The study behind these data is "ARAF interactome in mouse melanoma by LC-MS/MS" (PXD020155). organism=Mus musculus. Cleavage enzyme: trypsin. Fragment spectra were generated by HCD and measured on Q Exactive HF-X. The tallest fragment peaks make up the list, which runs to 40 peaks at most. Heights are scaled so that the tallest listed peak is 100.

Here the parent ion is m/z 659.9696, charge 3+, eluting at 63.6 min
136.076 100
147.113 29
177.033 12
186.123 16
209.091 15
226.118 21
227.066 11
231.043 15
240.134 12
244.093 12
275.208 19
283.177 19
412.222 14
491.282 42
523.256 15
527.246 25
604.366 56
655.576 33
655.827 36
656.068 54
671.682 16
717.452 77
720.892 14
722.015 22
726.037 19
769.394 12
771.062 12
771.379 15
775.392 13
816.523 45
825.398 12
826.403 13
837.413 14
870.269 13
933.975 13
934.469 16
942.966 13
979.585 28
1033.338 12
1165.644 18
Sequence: C[Glutathione]EFQDAYVLLSEKK (0.90)
Mods: glutathionylation on C1
Molecular formula: C85H132N20O30S2
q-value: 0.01
Source protein: 60 kDa heat shock protein, mitochondrial (Hspd1, P63038)
Protein's organism: Mus musculus
Peaks accounted for: imm. Y = 136.076 | y1 = 147.113 | int(QD) = 244.093 | y2 = 275.208 | y4 = 491.282 | y5 = 604.366 | y6 = 717.452 | y12 2+ = 720.892 | y7 = 816.523 | y8 = 979.585 | y10 = 1165.644